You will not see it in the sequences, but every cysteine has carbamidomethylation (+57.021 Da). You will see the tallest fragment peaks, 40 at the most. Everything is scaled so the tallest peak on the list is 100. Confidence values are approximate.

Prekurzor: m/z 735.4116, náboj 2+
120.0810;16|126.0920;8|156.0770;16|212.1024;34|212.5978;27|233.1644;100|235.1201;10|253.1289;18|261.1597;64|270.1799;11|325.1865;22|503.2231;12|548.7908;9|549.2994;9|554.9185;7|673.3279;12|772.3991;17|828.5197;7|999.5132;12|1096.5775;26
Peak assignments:
* 120.08 = immonium F
* 126.09 = immonium K(ac)-NH3
* 156.08 = y1
* 212.10 = internal PN
* 233.16 = a2
* 235.12 = y2-H2O
* 253.13 = y2
* 261.16 = b2
* 270.18 = internal VK[+42.0106]
* 325.19 = internal IPN
* 503.22 = y4
* 548.79 = y9++
* 673.33 = y5
* 772.40 = y6
* 1096.58 = y9
Best hit: FIIPNIVK[+42.0106]YSPH
Confidence in the match: firm
Modified residues: acetylation on K8
Monoisotopic mass: 1468.8078 Da
Precursor error: +0.6 ppm
Bond coverage: 7 of 11
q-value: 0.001
From protein: L-lactate dehydrogenase A chain (Ldha, P06151)
Protein positions: 119-130
Protein's organism: Mus musculus
Measured neutral mass: 1468.809 Da
Termini: one end was not made by the enzyme
Residues whose order the peaks leave open: F1-I2, P4-I6, Y9-S10

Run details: Sample from Mus musculus. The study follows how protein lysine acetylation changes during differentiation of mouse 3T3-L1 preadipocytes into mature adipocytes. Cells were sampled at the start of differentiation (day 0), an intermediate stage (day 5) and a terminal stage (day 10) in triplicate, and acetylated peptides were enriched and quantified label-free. Sample details: strain: 3T3-L1; material: differentiating adipocyte cells; extract: acetyl-lysine peptide immunoaffinity enrichment. Protease for the digest: trypsin. The experiment used Q Exactive HF as its mass spectrometer.